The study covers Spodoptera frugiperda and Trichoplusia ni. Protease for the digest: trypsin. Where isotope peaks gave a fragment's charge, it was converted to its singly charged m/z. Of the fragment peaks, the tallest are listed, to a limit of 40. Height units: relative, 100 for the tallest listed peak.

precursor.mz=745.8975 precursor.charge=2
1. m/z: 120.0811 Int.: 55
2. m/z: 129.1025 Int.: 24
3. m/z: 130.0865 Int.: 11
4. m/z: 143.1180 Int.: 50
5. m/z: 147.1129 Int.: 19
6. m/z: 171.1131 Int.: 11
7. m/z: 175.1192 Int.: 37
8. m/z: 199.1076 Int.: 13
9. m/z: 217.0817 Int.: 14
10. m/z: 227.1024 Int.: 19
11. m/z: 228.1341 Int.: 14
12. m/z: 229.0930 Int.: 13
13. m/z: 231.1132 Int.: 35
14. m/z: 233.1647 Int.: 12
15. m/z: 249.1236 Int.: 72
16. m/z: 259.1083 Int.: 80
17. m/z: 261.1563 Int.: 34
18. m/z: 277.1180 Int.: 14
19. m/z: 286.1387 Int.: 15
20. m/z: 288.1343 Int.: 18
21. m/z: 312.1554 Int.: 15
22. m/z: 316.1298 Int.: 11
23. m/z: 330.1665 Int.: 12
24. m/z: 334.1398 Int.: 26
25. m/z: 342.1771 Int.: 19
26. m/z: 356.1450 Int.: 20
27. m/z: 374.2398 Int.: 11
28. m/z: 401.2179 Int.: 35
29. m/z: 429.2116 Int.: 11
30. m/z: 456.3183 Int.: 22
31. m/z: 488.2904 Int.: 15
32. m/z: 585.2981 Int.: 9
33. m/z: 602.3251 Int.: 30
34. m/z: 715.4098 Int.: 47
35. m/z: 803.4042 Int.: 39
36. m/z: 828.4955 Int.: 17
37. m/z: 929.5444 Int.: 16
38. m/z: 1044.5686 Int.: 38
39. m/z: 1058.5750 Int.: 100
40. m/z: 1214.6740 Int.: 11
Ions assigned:
* 120.08 = immonium F
* 129.10 = y1-H2O
* 130.09 = y1-NH3
* 143.12 = int(GI-CO)
* 147.11 = y1
* 171.11 = int(GI)
* 217.08 = int(DT)
* 228.13 = int(LN)
* 229.09 = int(NN)
* 249.12 = a2
* 259.11 = b2-H2O
* 261.16 = y2
* 277.12 = b2
* 286.14 = int(GID)
* 312.16 = int(IDT-H2O)
* 316.13 = b3-H2O
* 330.17 = int(IDT)
* 334.14 = b3
* 342.18 = int(LNN)
* 374.24 = y3
* 429.21 = b4-H2O
* 585.30 = y5-NH3
* 602.33 = y5
* 715.41 = y6
* 828.50 = y7
* 929.54 = y8
* 1044.57 = y9
* 1214.67 = y11
Match: EFGIDTILNNLNK [confident, 99%]
PTMs: none
Calculated monoisotopic mass: 1489.7777 Da
Precursor mass error: +1.9 ppm
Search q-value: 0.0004
Observed mass: 1489.780 Da
Order not fixed by the main ion series: E1-F2